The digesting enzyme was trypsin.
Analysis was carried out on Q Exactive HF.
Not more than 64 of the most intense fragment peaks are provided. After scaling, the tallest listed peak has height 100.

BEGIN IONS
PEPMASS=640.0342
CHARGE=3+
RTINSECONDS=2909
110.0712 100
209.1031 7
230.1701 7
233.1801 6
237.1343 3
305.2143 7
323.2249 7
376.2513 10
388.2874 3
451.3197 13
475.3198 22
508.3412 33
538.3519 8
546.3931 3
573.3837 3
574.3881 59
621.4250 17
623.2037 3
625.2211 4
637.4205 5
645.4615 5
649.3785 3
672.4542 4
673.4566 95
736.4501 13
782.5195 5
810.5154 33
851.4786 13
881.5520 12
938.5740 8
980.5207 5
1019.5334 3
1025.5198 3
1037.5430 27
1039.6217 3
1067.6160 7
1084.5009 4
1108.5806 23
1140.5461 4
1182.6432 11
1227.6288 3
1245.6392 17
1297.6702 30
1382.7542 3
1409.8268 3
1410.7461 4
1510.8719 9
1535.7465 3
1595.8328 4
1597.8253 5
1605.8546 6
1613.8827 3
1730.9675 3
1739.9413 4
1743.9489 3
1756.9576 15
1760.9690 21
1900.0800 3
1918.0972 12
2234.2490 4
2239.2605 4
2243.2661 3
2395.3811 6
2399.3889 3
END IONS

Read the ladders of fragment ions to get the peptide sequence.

For the precursor at m/z 640.0342 in charge state 3+, the neutral mass is 1917.081 Da.

We read the y series from the C-terminus, starting from water plus a proton (19.018):
y1 451.3197: +432.3019 = K(+304.21)
y2 508.3412: +57.0215 = G
y3 621.4250: +113.0838 = L/I
y4 736.4501: +115.0251 = D
y5 851.4786: +115.0285 = D
y6 980.5207: +129.0421 = E
y7 1037.5430: +57.0223 = G
y8 1108.5806: +71.0376 = A
y9 1245.6392: +137.0586 = H
From the last y ion to the intact peptide (MH+): 672.45 = a gap, not read here

b series from the N-terminal end, starting value H+ (1.007):
b1 376.2513: +375.2440 = A with the terminal +304.21
b2 475.3198: +99.0685 = V
b3 574.3881: +99.0683 = V
b4 673.4566: +99.0685 = V
b5 810.5154: +137.0588 = H
b6 881.5520: +71.0366 = A
b7 938.5740: +57.0220 = G
b8 1067.6160: +129.0420 = E
b9 1182.6432: +115.0272 = D
b10 1297.6702: +115.0270 = D
b11 1410.7461: +113.0759 = L/I
Delta (MH+ - H2O - last b): 489.33 = maybe G + K(+304.21); order not shown

The match is (tmtpro)-AVVVHAGEDDLGK(tmtpro) (calculated mass 1917.082 Da). The masses do not tell L from I, so that choice is not read from the ladders.

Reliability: very strong
Ions assigned: imm. H = 110.0712, int. HA = 209.1031, int. VH = 237.1343, cleaved tag = 305.2143, b1 = 376.2513, y1 = 451.3197, b2 = 475.3198, y2 = 508.3412, a3 = 546.3931, b3 = 574.3881, y3 = 621.4250, a4 = 645.4615, b4 = 673.4566, y4 = 736.4501, a5 = 782.5195, b5 = 810.5154, y5 = 851.4786, b6 = 881.5520, b7 = 938.5740, y6 = 980.5207, y7-H2O = 1019.5334, y7 = 1037.5430, a8 = 1039.6217, b8 = 1067.6160, y8 = 1108.5806, b9 = 1182.6432, y9-H2O = 1227.6288, y9 = 1245.6392, b10 = 1297.6702, a11 = 1382.7542, b11 = 1410.7461, precursor = 1918.0972